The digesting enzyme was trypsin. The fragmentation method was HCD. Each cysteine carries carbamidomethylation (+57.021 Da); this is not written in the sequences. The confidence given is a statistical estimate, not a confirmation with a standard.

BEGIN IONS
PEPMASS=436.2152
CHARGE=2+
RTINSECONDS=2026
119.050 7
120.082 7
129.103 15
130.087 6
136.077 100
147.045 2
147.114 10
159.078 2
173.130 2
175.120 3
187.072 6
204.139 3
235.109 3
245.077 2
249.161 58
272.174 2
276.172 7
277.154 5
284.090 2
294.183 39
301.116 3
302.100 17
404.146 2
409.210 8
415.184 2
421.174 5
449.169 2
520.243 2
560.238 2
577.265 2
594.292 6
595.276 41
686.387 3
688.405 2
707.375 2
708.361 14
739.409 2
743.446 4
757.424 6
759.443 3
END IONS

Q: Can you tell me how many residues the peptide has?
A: Residues: 7.

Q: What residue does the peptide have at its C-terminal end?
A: It is lysine (K).

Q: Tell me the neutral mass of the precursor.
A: Computed: 870.416 Da. Method: (m/z − 1.00728) × 2.

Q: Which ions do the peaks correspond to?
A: immonium F at 120.082, y1-H2O+ at 129.103, y1-NH3+ at 130.087, immonium Y at 136.077, y1+ at 147.114, int. GQ[Deamidated]-CO at 159.078, int. GQ[Deamidated] at 187.072, int. Q[Deamidated]D at 245.077, a2+ at 249.161, y2-H2O+ at 276.172, b2+ at 277.154, y2+ at 294.183, int. GQ[Deamidated]D at 302.100, y3+ at 409.210, int. LGQ[Deamidated]D at 415.184, int. GQ[Deamidated]DF at 449.169, y4-H2O+ at 520.243, b5-H2O+ at 560.238, y5-H2O+ at 577.265, y5+ at 595.276, y6+ at 708.361

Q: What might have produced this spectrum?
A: YLGQ[Deamidated]DFK 99%

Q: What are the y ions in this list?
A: y1, y2, y3, y5 and y6.

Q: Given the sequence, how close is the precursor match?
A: m/z (calc) = 436.2134; error = +4.0 ppm.